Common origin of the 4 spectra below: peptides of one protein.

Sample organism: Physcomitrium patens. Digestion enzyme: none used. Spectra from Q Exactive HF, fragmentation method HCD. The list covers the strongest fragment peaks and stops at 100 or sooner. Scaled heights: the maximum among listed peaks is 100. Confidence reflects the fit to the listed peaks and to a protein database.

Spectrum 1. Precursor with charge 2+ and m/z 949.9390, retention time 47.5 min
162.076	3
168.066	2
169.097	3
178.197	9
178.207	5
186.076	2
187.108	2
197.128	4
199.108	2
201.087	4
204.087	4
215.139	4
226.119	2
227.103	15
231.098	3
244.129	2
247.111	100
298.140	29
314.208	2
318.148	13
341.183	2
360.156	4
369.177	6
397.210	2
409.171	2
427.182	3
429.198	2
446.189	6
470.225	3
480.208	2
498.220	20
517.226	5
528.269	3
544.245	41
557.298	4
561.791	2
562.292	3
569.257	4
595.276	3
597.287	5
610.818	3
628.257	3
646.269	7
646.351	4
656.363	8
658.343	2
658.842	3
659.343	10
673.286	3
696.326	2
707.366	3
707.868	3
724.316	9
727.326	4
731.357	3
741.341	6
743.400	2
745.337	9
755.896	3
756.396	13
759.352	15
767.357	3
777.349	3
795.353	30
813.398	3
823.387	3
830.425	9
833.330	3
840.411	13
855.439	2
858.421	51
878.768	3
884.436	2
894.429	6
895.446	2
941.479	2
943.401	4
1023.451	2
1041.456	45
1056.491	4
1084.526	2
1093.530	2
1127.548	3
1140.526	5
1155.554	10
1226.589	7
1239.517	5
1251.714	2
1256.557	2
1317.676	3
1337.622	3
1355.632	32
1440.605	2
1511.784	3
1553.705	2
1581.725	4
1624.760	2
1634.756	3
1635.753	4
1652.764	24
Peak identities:
247.111  y2 +PM
318.148  y3 +A
544.245  y5 +PE
673.286  y6 +E
1041.456  y10
1140.526  y11 +V
446.189  b4
517.226  b5 +A
646.269  b6 +E
759.352  b7 +I
858.421  b8 +V
1084.526  b10 +PE
1155.554  b11 +A
1226.589  b12 +A
1355.632  b13 +E
1581.725  b15 +PE
1652.764  b16 +A
1023.451  y10-H2O
628.257  b6-H2O
741.341  b7-H2O
840.411  b8-H2O
1337.622  b13-H2O
1634.756  b16-H2O
1635.753  b16-NH3
731.357  a7
830.425  a8
169.097  internal AP
197.128  internal VP
199.108  internal PE-CO
201.087  internal AE
227.103  internal PE
244.129  internal KD
298.140  internal PEA
369.177  internal PEAA
397.210  internal VPEA
427.182  internal AEPE
429.198  internal DAEI
498.220  internal PEAAE
595.276  internal PEAAEP
ID: DSKDAEIVPEAAEPEAPM (98%)

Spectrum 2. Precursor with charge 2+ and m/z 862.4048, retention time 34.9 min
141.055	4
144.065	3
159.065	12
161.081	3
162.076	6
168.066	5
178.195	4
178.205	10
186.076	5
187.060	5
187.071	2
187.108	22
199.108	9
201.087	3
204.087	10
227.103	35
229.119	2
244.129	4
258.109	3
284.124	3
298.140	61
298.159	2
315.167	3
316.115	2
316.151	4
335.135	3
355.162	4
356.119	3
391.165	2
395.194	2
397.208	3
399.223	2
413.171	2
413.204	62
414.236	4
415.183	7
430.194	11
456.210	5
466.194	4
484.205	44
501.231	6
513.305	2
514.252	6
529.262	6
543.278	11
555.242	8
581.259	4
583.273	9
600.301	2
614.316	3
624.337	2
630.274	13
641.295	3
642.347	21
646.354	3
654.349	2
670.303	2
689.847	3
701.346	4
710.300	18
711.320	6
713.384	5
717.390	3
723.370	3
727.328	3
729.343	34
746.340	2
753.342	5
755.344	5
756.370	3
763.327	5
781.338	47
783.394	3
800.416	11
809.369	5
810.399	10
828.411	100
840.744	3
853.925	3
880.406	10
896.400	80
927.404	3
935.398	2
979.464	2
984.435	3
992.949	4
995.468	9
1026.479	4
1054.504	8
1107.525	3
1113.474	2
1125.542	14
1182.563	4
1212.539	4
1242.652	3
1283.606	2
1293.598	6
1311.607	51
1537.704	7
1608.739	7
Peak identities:
187.108  y2 +AP
316.151  y3 +E
413.204  y4 +P
670.303  y7 +AGE
896.400  y9 +PE
995.468  y10 +V
187.071  b2 +DA
315.167  b3 +K
430.194  b4 +D
501.231  b5 +A
630.274  b6 +E
729.343  b7 +V
828.411  b8 +V
1054.504  b10 +PE
1125.542  b11 +A
1182.563  b12 +G
1311.607  b13 +E
1537.704  b15 +PE
1608.739  b16 +A
395.194  y4-H2O
581.259  y6-H2O
781.338  y8-H2O
298.140  b3-NH3
413.171  b4-NH3
484.205  b5-NH3
810.399  b8-H2O
1107.525  b11-H2O
583.273  b12-NH3++
1293.598  b13-H2O
701.346  a7
800.416  a8
1283.606  a13
199.108  internal PE-CO
201.087  internal AE
227.103  internal PE
229.119  internal EV
244.129  internal KD
258.109  internal EAG
284.124  internal GEP
316.115  internal DAE
355.162  internal PEAG
397.208  internal VPEA
399.223  internal AEVV
415.183  internal DAEV
ID: DAKDAEVVPEAGEPEAP (99%)

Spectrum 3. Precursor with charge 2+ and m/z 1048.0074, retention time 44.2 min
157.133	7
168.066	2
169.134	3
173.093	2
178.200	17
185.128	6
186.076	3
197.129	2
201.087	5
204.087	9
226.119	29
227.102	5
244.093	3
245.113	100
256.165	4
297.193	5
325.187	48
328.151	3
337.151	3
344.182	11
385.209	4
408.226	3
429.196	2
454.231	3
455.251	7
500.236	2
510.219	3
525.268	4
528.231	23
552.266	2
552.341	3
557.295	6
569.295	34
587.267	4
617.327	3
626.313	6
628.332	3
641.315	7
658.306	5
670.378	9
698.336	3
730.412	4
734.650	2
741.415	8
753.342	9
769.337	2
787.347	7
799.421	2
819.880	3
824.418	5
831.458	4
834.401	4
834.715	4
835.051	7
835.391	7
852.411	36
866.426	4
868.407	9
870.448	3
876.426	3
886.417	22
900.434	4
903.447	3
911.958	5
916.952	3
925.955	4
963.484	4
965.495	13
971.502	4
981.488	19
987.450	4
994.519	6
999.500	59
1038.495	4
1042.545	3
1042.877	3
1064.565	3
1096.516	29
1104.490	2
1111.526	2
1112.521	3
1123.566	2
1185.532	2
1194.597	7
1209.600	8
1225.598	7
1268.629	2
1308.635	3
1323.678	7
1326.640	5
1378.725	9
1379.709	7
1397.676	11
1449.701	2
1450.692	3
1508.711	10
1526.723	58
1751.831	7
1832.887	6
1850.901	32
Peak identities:
245.113  y2 +PE
344.182  y3 +V
569.295  y5 +PQ
698.336  y6 +E
1096.516  y10
1209.600  y11 +L
587.267  b5
658.306  b6 +A
787.347  b7 +E
886.417  b8 +V
999.500  b9 +L
1225.598  b11 +PE
1326.640  b12 +T
1397.676  b13 +A
1526.723  b14 +E
1751.831  b16 +PQ
876.426  b16++
1850.901  b17 +V
925.955  b17++
227.102  y2-H2O
454.231  y4-H2O
552.266  y5-NH3
852.411  y8-H2O
769.337  b7-H2O
868.407  b8-H2O
981.488  b9-H2O
1308.635  b12-H2O
1508.711  b14-H2O
1832.887  b17-H2O
916.952  b17-H2O++
971.502  a9
169.134  internal VP-CO
173.093  internal TA
197.129  internal VP
201.087  internal EA
226.119  internal PQ
325.187  internal PQV
328.151  internal PET
429.196  internal EAEV
528.231  internal PETAE
ID: EEAKEAEVLPETAEPQVPE (99%)

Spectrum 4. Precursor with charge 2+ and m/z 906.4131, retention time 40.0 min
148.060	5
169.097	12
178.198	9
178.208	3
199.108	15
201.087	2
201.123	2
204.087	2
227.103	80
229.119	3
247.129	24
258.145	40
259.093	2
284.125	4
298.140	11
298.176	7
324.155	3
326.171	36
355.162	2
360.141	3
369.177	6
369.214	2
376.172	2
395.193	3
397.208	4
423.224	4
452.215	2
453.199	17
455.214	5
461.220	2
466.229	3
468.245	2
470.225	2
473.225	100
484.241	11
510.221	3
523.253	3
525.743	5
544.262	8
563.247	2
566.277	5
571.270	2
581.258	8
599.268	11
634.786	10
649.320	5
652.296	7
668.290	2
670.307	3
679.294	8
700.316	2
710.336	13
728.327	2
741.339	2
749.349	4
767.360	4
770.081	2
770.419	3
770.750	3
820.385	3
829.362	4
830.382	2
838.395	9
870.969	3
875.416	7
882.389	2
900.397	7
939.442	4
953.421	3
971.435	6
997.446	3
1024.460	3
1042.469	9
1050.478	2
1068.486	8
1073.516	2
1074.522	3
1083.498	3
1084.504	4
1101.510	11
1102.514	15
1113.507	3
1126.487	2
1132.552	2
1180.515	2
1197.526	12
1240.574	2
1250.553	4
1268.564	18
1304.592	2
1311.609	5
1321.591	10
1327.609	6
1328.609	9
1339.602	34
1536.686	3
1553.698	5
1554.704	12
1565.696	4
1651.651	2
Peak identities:
148.060  y1 +E
247.129  y2 +V
376.172  y3 +E
473.225  y4 +P
544.262  y5 +A
169.097  b2 +AP
298.140  b3 +E
369.177  b4 +A
466.229  b5 +P
581.258  b6 +D
652.296  b7 +A
838.395  b9 +SV
939.442  b10 +T
1068.486  b11 +E
1197.526  b12 +E
1268.564  b13 +A
1339.602  b14 +A
1565.696  b16 +PE
229.119  y2-H2O
455.214  y4-H2O
563.247  b6-H2O
820.385  b9-H2O
1050.478  b11-H2O
1250.553  b13-H2O
1321.591  b14-H2O
1240.574  a13
1311.609  a14
258.145  internal ASV
284.125  internal APD
326.171  internal PEV
355.162  internal APDA
360.141  internal TEE
395.193  internal PEAP
397.208  internal APEV
470.225  internal PDASV
510.221  internal PEAPD
571.270  internal PDASVT
ID: APEAPDASVTEEAAPEVE (98%)

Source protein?
Uncharacterized protein (LOC112274277, A0A2K1IR35).